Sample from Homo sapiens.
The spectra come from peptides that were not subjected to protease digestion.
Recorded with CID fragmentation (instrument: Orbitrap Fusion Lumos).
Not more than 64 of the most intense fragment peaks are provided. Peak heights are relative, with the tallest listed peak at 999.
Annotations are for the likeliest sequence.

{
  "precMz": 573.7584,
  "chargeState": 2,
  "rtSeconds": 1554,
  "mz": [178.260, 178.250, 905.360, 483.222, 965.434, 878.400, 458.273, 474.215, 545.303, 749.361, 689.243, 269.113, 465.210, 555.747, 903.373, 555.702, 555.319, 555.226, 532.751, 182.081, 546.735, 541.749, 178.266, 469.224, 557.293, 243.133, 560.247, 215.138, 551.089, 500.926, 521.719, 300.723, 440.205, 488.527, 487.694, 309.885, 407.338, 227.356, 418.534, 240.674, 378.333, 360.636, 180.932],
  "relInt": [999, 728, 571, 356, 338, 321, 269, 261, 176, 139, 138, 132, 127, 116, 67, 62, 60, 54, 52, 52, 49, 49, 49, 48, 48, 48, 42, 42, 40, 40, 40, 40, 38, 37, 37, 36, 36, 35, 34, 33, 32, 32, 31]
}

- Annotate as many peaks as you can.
  182.081 (y1 +Y) | 269.113 (y2 +S) | 689.243 (y6) | 903.373 (y8 +TL) | 458.273 (b4) | 545.303 (b5 +S) | 749.361 (b7 +GM[Oxidation]) | 878.400 (b8 +E) | 965.434 (b9 +S) | 483.222 (b9++) | 474.215 (b9-H2O++)

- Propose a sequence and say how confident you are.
  SRTLSGM[Oxidation]ESY [near certain]

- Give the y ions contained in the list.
  y1, y2, y6 and y8.

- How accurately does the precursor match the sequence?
  The error is 0.0 ppm relative to the theoretical m/z of 573.7584.

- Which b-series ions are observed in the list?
  b4, b5, b7, b8 and b9.

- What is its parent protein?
  T-complex protein 1 subunit delta (CCT4, P50991), residues 440 to 449.